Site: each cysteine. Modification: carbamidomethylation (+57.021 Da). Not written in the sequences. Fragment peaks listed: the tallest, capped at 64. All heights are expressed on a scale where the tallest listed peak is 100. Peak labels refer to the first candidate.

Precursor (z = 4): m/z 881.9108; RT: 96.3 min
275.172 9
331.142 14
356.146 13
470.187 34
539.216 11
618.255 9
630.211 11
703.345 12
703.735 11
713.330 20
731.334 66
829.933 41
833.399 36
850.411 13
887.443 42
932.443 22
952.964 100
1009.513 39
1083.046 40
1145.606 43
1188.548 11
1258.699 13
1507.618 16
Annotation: 275.172 = y3 +AGK, 833.399 = y9, 1145.606 = y12 +ALK, 1258.699 = y13 +L, 829.933 = y17^2+, 887.443 = y18^2+ +D, 952.964 = y19^2+ +M, 1009.513 = y20^2+ +I, 1083.046 = y21^2+ +F, 618.255 = b6, 731.334 = b7 +I, 1507.618 = b13, 713.330 = b7-18, 703.345 = a7, 331.142 = int CGI, 356.146 = int PEE, 470.187 = int PEEN
Suggested sequence: LATDCGIPEENCFIMDN[+0.9840]GEVLALKGDEASVAGK [highly likely]
Theoretical neutral mass: 3523.6157 Da | Mass error: -0.5 ppm | Backbone bonds with an ion: 11 of 32 | Neutral mass: 3523.614 Da

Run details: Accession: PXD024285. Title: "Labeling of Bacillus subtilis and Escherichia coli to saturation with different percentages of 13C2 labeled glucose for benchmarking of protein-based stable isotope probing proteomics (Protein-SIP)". Organisms in this study: Escherichia coli and Bacillus subtilis subsp. subtilis 6051-HGW. Conditions of this sample: strain: ATCC 6051; material: cells; medium: Bacillus minimal medium with glucose; treatment: glucose-2-13C labeling; dose: 0% 13C2 glucose (natural abundance). The proteins had been digested by trypsin. Instrument: Q Exactive Plus, HCD.